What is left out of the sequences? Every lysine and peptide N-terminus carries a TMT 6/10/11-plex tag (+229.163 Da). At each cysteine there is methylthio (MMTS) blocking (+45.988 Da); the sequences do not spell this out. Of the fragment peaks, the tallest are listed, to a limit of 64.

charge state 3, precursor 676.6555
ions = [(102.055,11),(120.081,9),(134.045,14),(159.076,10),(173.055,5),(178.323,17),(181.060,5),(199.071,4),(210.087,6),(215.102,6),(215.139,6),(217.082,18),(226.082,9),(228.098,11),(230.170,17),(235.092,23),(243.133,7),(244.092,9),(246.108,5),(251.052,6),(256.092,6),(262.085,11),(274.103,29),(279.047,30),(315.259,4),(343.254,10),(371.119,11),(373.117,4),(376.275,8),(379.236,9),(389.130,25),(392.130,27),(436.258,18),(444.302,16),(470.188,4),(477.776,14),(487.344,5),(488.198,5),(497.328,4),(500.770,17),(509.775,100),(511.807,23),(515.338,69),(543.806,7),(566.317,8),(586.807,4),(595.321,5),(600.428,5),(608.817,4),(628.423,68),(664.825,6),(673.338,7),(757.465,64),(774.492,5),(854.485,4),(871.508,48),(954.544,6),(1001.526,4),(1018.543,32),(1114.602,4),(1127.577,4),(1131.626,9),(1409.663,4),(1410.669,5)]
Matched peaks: {"y1 +D": 134.045, "y2 +T": 235.092, "b1 +I": 343.254, "b2 +T": 444.302, "b3 +A": 515.338, "b4 +L": 628.423, "b5 +E": 757.465, "b6 +N": 871.508, "b7 +M[Oxidation]": 1018.543, "b8 +L": 1131.626, "b10 +CE": 1409.663, "y2-H2O": 217.082, "y3-H2O": 274.103, "y4-H2O": 389.130, "y5-H2O": 488.198, "b3-H2O": 497.328, "b6-NH3": 854.485, "b7-CH4SO": 954.544, "b7-NH3": 1001.526, "b8-NH3": 1114.602, "a1": 315.259, "a3": 487.344, "a4": 600.428, "int GT": 159.076, "int DG": 173.055, "int VD": 215.102, "int LE-CO": 215.139, "int EN-H2O": 226.082, "int LE": 243.133, "int EN": 244.092, "int CE-CO": 251.052, "int NM[Oxidation]": 262.085, "int CE": 279.047, "int LCE": 392.130, "immonium E": 102.055, "whole tag": 230.170, "b10 isotope": 1410.669}
Candidate: ITALENM[Oxidation]LCELVDGTD
P(correct): 99%
Mass error: -0.9 ppm
Matched intensity: 66%
From protein: Coronin-6 (Coro6, Q920M5)
Precursor neutral mass: 2026.945 Da
Order taken from the database: C9-E10, L11-G14

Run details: The sample was prepared from Mus musculus. Experimental condition: strain: C57BL/6J; material: quadriceps muscle; extract: TiO2 phosphopeptide enrichment (acetyl-lysine flow-through); sex: female; mixed groups: young, aged, aged + Corylin, pooled reference. Cleaved with trypsin. Analysis was carried out on Orbitrap Fusion Lumos.